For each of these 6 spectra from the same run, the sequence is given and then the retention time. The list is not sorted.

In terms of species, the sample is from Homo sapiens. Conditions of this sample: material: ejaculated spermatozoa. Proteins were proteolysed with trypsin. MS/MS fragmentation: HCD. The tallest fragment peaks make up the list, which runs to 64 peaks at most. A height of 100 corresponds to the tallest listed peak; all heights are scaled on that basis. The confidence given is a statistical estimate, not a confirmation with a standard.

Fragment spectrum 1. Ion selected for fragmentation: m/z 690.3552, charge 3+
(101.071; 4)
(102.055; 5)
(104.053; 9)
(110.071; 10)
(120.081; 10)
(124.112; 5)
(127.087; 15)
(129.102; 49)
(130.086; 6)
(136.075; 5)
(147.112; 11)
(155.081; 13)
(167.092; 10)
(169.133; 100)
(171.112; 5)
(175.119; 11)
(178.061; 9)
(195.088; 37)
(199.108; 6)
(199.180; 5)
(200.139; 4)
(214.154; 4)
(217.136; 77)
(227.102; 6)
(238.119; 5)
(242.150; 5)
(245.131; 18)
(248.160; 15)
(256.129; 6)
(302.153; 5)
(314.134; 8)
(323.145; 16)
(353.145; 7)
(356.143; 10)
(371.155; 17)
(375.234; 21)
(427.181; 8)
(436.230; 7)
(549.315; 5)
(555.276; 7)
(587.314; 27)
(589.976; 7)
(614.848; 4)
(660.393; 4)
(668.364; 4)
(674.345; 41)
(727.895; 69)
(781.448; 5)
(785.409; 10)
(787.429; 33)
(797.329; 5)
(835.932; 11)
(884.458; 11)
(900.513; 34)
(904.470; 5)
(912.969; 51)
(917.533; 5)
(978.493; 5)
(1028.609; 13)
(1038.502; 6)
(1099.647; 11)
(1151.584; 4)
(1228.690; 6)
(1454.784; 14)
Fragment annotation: {"175.119": "y(1) +R", "375.234": "y(3) +SI", "587.314": "y(5) +PD", "674.345": "y(6) +S", "787.429": "y(7) +L", "900.513": "y(8) +L", "1028.609": "y(9) +K", "1099.647": "y(10) +A", "1228.690": "y(11) +E", "614.848": "y(11)^2", "1454.784": "y(13) +PE", "727.895": "y(13)^2", "785.409": "y(14)^2 +D", "835.932": "y(15)^2 +T", "884.458": "y(16)^2 +P", "589.976": "y(16)^3", "912.969": "y(17)^2 +G", "978.493": "y(18)^2 +M", "245.131": "b(2) +LM", "302.153": "b(3) +G", "217.136": "a(2)", "127.087": "internal GP-CO", "155.081": "internal GP", "171.112": "internal PT-CO", "199.108": "internal PT", "200.139": "internal AK", "227.102": "internal PE", "238.119": "internal GPT-H2O", "256.129": "internal GPT", "314.134": "internal PTD", "356.143": "internal PEE", "371.155": "internal GPTD", "427.181": "internal PEEA", "555.276": "internal PEEAK", "668.364": "internal PEEAKL", "102.055": "imm(E)", "104.053": "imm(M)"}
Potential peptides:
1) LMGPTDPEEAKLLSPDSIR (confidence 99%)
Looks chimeric with: GHQLLSADVDIKELAVETK, charge 3, m/z 689.38; its peaks: y(1) 147.112, b(2) 195.088, y(2) 248.160, b(3) 323.145, b(4) 436.230, b(5) 549.315, y(6) 660.393, y(8) 917.533
RT: 33.2 min

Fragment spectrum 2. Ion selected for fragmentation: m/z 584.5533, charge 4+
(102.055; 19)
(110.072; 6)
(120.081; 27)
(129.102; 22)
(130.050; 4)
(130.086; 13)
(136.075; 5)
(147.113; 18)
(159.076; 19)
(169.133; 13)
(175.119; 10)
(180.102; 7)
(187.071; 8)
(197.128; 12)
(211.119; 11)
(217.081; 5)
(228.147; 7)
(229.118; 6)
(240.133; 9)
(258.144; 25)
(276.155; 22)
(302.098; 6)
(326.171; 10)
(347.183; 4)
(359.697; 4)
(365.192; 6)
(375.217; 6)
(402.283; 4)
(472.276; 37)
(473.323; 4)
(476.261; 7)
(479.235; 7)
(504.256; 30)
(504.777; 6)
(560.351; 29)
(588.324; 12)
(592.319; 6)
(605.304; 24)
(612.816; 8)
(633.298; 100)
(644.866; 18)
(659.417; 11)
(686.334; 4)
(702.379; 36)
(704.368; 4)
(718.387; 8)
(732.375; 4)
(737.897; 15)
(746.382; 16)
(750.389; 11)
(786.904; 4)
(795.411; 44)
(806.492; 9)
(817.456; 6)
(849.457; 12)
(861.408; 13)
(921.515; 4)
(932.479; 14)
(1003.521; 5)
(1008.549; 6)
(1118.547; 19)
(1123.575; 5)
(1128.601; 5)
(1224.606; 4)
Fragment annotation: {"147.113": "y(1) +K", "276.155": "y(2) +E", "472.276": "y(4) +PV", "588.324": "y(10)^2", "644.866": "y(11)^2 +L", "702.379": "y(12)^2 +D", "737.897": "y(13)^2 +A", "795.411": "y(14)^2 +N[Deamidated]", "228.147": "b(2) +AR", "375.217": "b(3) +F", "504.256": "b(4) +E", "633.298": "b(5) +E", "746.382": "b(6) +L", "861.408": "b(7) +N[Deamidated]", "129.102": "y(1)-H2O", "130.086": "y(1)-NH3", "258.144": "y(2)-H2O", "786.904": "y(14)-NH3^2", "1123.575": "y(19)-H2O^2", "211.119": "b(2)-NH3", "476.261": "a(4)", "605.304": "a(5)", "718.387": "a(6)", "159.076": "internal GT", "169.133": "internal PV-CO", "187.071": "internal N[Deamidated]A", "197.128": "internal PV", "229.118": "internal LN[Deamidated]", "302.098": "internal N[Deamidated]AD", "326.171": "internal EPV", "102.055": "imm(E)", "120.081": "imm(F)"}
Potential peptides:
1) ARFEELN[Deamidated]ADLFRGTLEPVEK (confidence 99%)
RT: 38.2 min

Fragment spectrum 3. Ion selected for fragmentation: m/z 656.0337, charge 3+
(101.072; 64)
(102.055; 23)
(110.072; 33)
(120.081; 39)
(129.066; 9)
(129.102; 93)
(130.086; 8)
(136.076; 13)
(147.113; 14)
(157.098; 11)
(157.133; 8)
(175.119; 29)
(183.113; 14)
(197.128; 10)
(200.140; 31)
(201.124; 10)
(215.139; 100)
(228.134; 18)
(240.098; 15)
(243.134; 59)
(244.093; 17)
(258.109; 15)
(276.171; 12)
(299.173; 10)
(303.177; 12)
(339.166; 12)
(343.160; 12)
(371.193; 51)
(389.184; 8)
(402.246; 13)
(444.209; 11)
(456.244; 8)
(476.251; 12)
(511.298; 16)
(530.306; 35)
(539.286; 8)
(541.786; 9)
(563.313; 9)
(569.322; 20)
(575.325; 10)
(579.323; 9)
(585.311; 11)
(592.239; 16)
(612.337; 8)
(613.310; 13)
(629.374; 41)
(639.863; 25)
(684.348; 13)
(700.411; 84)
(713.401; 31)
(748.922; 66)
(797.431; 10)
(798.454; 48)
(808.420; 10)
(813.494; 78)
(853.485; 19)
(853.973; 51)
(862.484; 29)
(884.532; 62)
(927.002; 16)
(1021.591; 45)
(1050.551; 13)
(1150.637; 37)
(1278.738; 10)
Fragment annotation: {"175.119": "y(1) +R", "303.177": "y(2) +Q", "402.246": "y(3) +V", "530.306": "y(4) +Q", "629.374": "y(5) +V", "700.411": "y(6) +A", "813.494": "y(7) +L", "884.532": "y(8) +A", "1021.591": "y(9) +H", "511.298": "y(9)^2", "1150.637": "y(10) +E", "1278.738": "y(11) +K", "639.863": "y(11)^2", "713.401": "y(12)^2 +F", "748.922": "y(13)^2 +A", "798.454": "y(14)^2 +V", "862.484": "y(15)^2 +Q", "575.325": "y(15)^3", "927.002": "y(16)^2 +E", "243.134": "b(2) +LE", "371.193": "b(3) +Q", "541.786": "b(9)^2", "853.485": "y(15)-H2O^2", "853.973": "y(15)-NH3^2", "215.139": "a(2)", "200.140": "internal QV-CO", "228.134": "internal QV", "240.098": "internal EQ-H2O", "258.109": "internal EQ", "276.171": "internal FK", "299.173": "internal QVA", "476.251": "internal AFKE", "101.072": "imm(Q)", "102.055": "imm(E)", "110.072": "imm(H)", "120.081": "imm(F)"}
Potential peptides:
1) LEQVAFKEHALAVQVQR (confidence 99%)
RT: 24.4 min

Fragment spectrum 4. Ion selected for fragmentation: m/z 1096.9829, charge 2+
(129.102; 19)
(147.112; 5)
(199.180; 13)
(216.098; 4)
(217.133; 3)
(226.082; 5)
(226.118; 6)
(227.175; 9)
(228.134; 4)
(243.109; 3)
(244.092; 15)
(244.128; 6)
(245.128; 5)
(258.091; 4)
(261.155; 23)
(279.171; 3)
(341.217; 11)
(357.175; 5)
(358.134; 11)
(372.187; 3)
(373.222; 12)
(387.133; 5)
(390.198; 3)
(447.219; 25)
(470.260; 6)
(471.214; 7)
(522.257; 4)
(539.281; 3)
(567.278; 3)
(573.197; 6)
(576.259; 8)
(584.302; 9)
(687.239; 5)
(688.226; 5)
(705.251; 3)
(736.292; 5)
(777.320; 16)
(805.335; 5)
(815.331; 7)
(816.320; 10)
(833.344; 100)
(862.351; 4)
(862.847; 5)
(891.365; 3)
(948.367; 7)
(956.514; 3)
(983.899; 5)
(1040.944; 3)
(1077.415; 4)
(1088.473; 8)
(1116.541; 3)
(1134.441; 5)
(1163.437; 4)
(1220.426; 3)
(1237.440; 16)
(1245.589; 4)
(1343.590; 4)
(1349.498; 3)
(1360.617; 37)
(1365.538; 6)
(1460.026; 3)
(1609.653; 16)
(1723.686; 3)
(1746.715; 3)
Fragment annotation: {"147.112": "y(1) +K", "261.155": "y(2) +N", "390.198": "y(3) +E", "447.219": "y(4) +G", "576.259": "y(5) +E", "736.292": "y(6) +C[Carbamidomethyl]", "833.344": "y(7) +P", "948.367": "y(8) +D", "1077.415": "y(9) +E", "1237.440": "y(10) +C[Carbamidomethyl]", "1365.538": "y(11) +K", "1609.653": "y(13) +PF", "805.335": "y(13)^2", "1723.686": "y(14) +N", "862.351": "y(14)^2", "983.899": "y(16)^2 +NE", "227.175": "b(2) +LL", "341.217": "b(3) +N", "470.260": "b(4) +E", "584.302": "b(5) +N", "956.514": "b(8) +PFK", "1116.541": "b(9) +C[Carbamidomethyl]", "1245.589": "b(10) +E", "1360.617": "b(11) +D", "129.102": "y(1)-H2O", "244.128": "y(2)-NH3", "372.187": "y(3)-H2O", "815.331": "y(7)-H2O", "816.320": "y(7)-NH3", "1220.426": "y(10)-NH3", "567.278": "b(5)-NH3", "1343.590": "b(11)-NH3", "199.180": "a(2)", "1088.473": "parent-NH3^2", "216.098": "internal NE-CO", "217.133": "internal PF-CO", "226.082": "internal NE-H2O", "228.134": "internal LN", "244.092": "internal NE", "245.128": "internal PF", "258.091": "internal PC[Carbamidomethyl]", "357.175": "internal LNE", "358.134": "internal NEN", "373.222": "internal PFK", "387.133": "internal PC[Carbamidomethyl]E", "573.197": "internal PC[Carbamidomethyl]EGE", "687.239": "internal PC[Carbamidomethyl]EGEN", "777.320": "internal PFKC[Carbamidomethyl]ED", "862.847": "y(14)^2+i"}
Potential peptides:
1) LLNENPFKC[Carbamidomethyl]EDPC[Carbamidomethyl]EGENK (confidence 99%)
RT: 23.9 min

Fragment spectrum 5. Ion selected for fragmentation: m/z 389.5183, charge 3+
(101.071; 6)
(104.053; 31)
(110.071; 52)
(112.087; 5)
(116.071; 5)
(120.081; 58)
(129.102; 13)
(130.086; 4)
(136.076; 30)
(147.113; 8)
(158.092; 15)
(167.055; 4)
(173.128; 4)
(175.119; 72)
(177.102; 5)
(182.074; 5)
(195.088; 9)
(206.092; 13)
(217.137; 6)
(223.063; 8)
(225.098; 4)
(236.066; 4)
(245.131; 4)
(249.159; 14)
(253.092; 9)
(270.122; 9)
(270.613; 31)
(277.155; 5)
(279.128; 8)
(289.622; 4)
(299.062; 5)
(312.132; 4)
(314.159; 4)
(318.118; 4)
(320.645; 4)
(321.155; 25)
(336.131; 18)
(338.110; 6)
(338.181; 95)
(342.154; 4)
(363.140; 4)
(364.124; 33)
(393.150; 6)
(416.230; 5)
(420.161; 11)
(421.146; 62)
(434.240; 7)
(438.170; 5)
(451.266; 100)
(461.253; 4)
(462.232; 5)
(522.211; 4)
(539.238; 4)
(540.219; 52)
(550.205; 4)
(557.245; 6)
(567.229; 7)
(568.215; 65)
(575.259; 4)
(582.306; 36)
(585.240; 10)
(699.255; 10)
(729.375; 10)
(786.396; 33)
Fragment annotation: {"175.119": "y(1) +R", "338.181": "y(2) +Y", "451.266": "y(3) +L", "582.306": "y(4) +M", "729.375": "y(5) +F", "786.396": "y(6) +G", "462.232": "y(7)^2 +H", "438.170": "b(4)", "585.240": "b(5) +F", "158.092": "y(1)-NH3", "321.155": "y(2)-NH3", "434.240": "y(3)-NH3", "363.140": "b(3)-H2O", "364.124": "b(3)-NH3", "182.074": "b(3)-H2O^2", "420.161": "b(4)-H2O", "421.146": "b(4)-NH3", "567.229": "b(5)-H2O", "568.215": "b(5)-NH3", "699.255": "b(6)-NH3", "101.071": "a(1)", "557.245": "a(5)", "195.088": "internal HG", "217.137": "internal ML-CO", "225.098": "internal DH-CO", "245.131": "internal ML", "249.159": "internal LY-CO", "253.092": "internal DH", "277.155": "internal LY", "342.154": "internal HGF", "104.053": "imm(M)", "110.071": "imm(H)", "112.087": "imm(R-NH3)", "120.081": "imm(F)", "136.076": "imm(Y)"}
Potential peptides:
1) QDHGFMLYR (confidence 99%)
RT: 22.0 min

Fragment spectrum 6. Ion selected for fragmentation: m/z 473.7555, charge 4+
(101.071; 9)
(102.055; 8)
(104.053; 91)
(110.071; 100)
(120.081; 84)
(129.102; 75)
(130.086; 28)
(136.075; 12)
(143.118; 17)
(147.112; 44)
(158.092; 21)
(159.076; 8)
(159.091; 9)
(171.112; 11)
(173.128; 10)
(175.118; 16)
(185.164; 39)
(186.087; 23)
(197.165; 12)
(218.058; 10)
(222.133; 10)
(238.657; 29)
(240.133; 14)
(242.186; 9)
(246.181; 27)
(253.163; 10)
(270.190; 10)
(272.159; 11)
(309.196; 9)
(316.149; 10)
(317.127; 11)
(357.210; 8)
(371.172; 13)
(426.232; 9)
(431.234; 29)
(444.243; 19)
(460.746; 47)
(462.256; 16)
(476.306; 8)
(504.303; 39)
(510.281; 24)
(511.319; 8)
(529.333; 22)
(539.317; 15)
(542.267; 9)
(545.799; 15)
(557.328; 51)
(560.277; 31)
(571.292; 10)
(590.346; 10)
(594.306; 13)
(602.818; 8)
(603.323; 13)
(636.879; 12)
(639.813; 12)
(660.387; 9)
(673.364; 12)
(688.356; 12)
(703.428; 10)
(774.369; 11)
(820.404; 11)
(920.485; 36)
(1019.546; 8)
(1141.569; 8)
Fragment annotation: {"147.112": "y(1) +K", "246.181": "y(2) +V", "462.256": "y(4) +SE", "590.346": "y(5) +K", "703.428": "y(6) +L", "920.485": "y(8) +GC[Carbamidomethyl]", "460.746": "y(8)^2", "1019.546": "y(9) +V", "510.281": "y(9)^2", "545.799": "y(10)^2 +A", "602.818": "y(11)^2 +N", "242.186": "b(2) +KI", "357.210": "b(3) +D", "444.243": "b(4) +S", "557.328": "b(5) +L", "129.102": "y(1)-H2O", "130.086": "y(1)-NH3", "594.306": "y(11)-NH3^2", "426.232": "b(4)-H2O", "539.317": "b(5)-H2O", "529.333": "a(5)", "316.149": "internal IDS", "317.127": "internal MNA", "102.055": "imm(E)", "104.053": "imm(M)"}
Potential peptides:
1) KIDSLMNAVGC[Carbamidomethyl]LKSEVK (confidence 99%)
Looks chimeric with: IRPHIFFDDHMFHIEGAQR, charge 5, m/z 474.04; its peaks: y(1) 175.118, b(2) 270.190, y(4) 431.234, b(4) 504.303, y(5) 560.277, y(6) 673.364, b(9) 1141.569
RT: 33.1 min